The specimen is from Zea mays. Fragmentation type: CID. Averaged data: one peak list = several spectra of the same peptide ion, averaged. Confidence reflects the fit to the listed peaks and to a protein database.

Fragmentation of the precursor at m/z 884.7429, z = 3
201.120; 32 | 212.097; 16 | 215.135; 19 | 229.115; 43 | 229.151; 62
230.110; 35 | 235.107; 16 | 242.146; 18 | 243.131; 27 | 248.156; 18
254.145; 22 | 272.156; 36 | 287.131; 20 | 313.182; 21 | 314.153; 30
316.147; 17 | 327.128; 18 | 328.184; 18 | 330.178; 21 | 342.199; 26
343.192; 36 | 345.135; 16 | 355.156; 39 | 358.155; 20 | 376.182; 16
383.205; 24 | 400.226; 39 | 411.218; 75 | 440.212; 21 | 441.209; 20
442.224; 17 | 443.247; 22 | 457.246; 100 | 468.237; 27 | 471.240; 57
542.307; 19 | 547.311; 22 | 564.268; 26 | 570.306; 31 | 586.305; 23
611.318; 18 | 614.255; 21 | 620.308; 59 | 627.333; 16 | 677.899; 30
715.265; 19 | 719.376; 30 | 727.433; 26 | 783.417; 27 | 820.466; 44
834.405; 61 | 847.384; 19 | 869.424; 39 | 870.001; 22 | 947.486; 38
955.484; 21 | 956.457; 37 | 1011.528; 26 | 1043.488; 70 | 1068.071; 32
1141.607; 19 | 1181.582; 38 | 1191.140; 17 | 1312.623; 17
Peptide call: EAC[+57.0215]DSGLYTMVIMSFLDVYGPQR
Probability: 90%
PTMs: carbamidomethylation on C3 | Theoretical neutral mass: 2651.2070 Da | Bond coverage: 8 of 22
Peak annotations:
457.246: y(4)
834.405: y(7)
620.308: y(5)
400.226: y(3)
1181.582: y(10)
947.486: y(8)
719.376: y(6)
715.265: b(7)-H2O
328.184: int. LDV
1312.623: y(11)
376.182: int. FLD